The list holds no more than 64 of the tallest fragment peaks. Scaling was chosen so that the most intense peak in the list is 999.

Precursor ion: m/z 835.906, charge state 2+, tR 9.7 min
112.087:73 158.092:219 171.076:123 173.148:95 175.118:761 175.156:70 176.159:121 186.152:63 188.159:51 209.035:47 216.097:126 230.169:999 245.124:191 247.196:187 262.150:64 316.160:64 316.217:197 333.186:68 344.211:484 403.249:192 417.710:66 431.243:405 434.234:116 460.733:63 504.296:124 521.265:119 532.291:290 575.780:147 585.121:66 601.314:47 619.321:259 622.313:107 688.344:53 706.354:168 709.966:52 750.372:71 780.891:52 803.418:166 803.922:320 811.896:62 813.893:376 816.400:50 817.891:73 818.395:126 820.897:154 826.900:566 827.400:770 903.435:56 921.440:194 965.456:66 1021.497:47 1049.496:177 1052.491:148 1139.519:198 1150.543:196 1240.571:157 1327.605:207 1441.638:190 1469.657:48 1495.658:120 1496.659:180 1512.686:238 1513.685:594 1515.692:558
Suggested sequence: [TMT6plex]-NSTSSQSQTSTASR - almost certain, 99%
Formula: C61[13C]4H112N21[15N]O29 | Monoisotopic mass: 1669.8070 Da | Explained intensity: 64% | Bonds covered: 12 of 13 | Protein match: Pre-mRNA 3'-end-processing factor FIP1 (Fip1l1, Q9D824) | Protein positions: 249-262 | Organism: Mus musculus | Order not fixed by the main ion series: Q6-S7
Assignments:
* 175.118 = y_1
* 262.150 = y_2
* 333.186 = y_3
* 434.234 = y_4
* 521.265 = y_5
* 622.313 = y_6
* 750.372 = y_7
* 965.456 = y_9
* 1052.491 = y_10
* 1139.519 = y_11
* 1240.571 = y_12
* 1327.605 = y_13
* 344.211 = b_1
* 431.243 = b_2
* 532.291 = b_3
* 619.321 = b_4
* 706.354 = b_5
* 921.440 = b_7
* 1049.496 = b_8
* 1150.543 = b_9
* 158.092 = y_1-NH3
* 245.124 = y_2-NH3
* 316.160 = y_3-NH3
* 601.314 = b_4-H2O
* 688.344 = b_5-H2O
* 816.400 = b_6-H2O
* 903.435 = b_7-H2O
* 316.217 = a_1
* 403.249 = a_2
* 504.296 = a_3
* 826.900 = precursor-H2O++
* 827.400 = precursor-NH3++
* 216.097 = SQ internal
* 112.087 = imm. R-NH3
* 230.169 = cleaved tag

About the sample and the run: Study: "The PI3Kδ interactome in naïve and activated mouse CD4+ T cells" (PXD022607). The origin of the sample is Mus musculus. The sample: material: CD4+ T cell blasts; extract: streptavidin affinity purification; mixed: p110δ-AviTag vs control pull-down, unstimulated vs TCR-stimulated. Peptides were produced with trypsin as the protease. Instrument: Q Exactive Plus (fragmentation by HCD).